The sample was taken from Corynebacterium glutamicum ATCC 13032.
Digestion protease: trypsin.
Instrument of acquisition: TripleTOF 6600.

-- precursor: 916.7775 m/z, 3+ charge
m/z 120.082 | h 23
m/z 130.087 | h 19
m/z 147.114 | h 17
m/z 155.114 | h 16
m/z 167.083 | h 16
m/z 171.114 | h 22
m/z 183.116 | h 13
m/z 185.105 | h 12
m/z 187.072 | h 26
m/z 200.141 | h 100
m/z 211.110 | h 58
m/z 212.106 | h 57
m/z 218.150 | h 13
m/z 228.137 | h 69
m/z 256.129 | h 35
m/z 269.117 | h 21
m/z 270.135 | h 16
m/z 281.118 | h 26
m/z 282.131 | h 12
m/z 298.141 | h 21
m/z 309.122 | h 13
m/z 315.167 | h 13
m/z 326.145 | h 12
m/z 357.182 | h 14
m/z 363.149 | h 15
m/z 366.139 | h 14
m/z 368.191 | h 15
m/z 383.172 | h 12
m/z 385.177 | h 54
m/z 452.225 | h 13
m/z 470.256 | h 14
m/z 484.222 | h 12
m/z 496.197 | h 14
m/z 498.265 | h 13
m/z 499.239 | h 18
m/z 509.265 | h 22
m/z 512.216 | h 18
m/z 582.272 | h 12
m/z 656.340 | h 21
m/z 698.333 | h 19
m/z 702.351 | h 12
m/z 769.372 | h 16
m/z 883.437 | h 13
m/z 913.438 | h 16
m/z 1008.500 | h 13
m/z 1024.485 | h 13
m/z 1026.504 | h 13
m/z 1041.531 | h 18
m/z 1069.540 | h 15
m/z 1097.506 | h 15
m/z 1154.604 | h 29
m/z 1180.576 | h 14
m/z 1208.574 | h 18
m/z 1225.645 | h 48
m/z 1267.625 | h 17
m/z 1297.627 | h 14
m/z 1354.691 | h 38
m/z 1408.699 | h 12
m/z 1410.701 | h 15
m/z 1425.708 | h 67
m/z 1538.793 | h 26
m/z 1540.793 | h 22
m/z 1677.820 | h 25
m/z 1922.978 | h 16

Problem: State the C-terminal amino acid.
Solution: Lysine, i.e. K.

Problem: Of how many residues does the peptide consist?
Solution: Residues: 27.

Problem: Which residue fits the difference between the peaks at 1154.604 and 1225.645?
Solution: For a gap of 71.041, the match is alanine (A), with residue mass 71.037.

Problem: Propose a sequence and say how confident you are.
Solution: NLSPNGGGEPTGELAEAINRDFGSFAK
Estimated probability: 0.99

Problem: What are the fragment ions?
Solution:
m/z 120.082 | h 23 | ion immonium F
m/z 130.087 | h 19 | ion y1-17
m/z 147.114 | h 17 | ion y1
m/z 155.114 | h 16 | ion none
m/z 167.083 | h 16 | ion none
m/z 171.114 | h 22 | ion none
m/z 183.116 | h 13 | ion y3^2
m/z 185.105 | h 12 | ion none
m/z 187.072 | h 26 | ion GE internal
m/z 200.141 | h 100 | ion a2
m/z 211.110 | h 58 | ion b2-17
m/z 212.106 | h 57 | ion PN internal
m/z 218.150 | h 13 | ion y2
m/z 228.137 | h 69 | ion b2
m/z 256.129 | h 35 | ion PTG internal
m/z 269.117 | h 21 | ion none
m/z 270.135 | h 16 | ion none
m/z 281.118 | h 26 | ion none
m/z 282.131 | h 12 | ion none
m/z 298.141 | h 21 | ion b3-17
m/z 309.122 | h 13 | ion none
m/z 315.167 | h 13 | ion b3
m/z 326.145 | h 12 | ion none
m/z 357.182 | h 14 | ion none
m/z 363.149 | h 15 | ion none
m/z 366.139 | h 14 | ion none
m/z 368.191 | h 15 | ion none
m/z 383.172 | h 12 | ion PNGGG internal
m/z 385.177 | h 54 | ion GEPT internal
m/z 452.225 | h 13 | ion none
m/z 470.256 | h 14 | ion none
m/z 484.222 | h 12 | ion none
m/z 496.197 | h 14 | ion none
m/z 498.265 | h 13 | ion none
m/z 499.239 | h 18 | ion none
m/z 509.265 | h 22 | ion y5
m/z 512.216 | h 18 | ion PNGGGE internal
m/z 582.272 | h 12 | ion none
m/z 656.340 | h 21 | ion y6
m/z 698.333 | h 19 | ion none
m/z 702.351 | h 12 | ion none
m/z 769.372 | h 16 | ion none
m/z 883.437 | h 13 | ion none
m/z 913.438 | h 16 | ion none
m/z 1008.500 | h 13 | ion none
m/z 1024.485 | h 13 | ion b11
m/z 1026.504 | h 13 | ion y19^2
m/z 1041.531 | h 18 | ion y9
m/z 1069.540 | h 15 | ion none
m/z 1097.506 | h 15 | ion none
m/z 1154.604 | h 29 | ion y10
m/z 1180.576 | h 14 | ion none
m/z 1208.574 | h 18 | ion y24-18^2
m/z 1225.645 | h 48 | ion y11
m/z 1267.625 | h 17 | ion none
m/z 1297.627 | h 14 | ion none
m/z 1354.691 | h 38 | ion y12
m/z 1408.699 | h 12 | ion y13-17
m/z 1410.701 | h 15 | ion none
m/z 1425.708 | h 67 | ion y13
m/z 1538.793 | h 26 | ion y14
m/z 1540.793 | h 22 | ion none
m/z 1677.820 | h 25 | ion none
m/z 1922.978 | h 16 | ion y18